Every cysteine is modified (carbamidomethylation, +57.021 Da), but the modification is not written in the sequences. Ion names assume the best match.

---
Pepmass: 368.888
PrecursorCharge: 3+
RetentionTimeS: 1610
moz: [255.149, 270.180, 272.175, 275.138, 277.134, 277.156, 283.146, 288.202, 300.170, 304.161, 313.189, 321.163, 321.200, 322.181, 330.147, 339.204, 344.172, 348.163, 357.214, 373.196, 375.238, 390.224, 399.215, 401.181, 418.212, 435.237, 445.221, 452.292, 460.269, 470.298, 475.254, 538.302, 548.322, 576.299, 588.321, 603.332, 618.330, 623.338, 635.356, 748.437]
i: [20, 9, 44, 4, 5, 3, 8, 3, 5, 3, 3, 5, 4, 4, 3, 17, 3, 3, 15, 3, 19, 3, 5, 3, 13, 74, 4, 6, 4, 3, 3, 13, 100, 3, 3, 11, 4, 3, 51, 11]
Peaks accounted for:
  288.20 y2
  339.20 b3-H2O
  357.21 b3
  375.24 y3
  452.29 b4-H2O
  470.30 b4
  538.30 y4
  618.33 y5-NH3
  635.36 y5
  748.44 y6
Shortlist: {"IDKLPYSIR": "near certain"}
PTMs: none
Molecular formula: C51H85N13O14
Calculated mass: 1103.6339 Da
Cleavages seen: 5 of 8
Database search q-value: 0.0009

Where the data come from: Sample: Hordeum vulgare. Experimental condition: strain: Morex. Proteins were digested with trypsin. The instrument was maXis.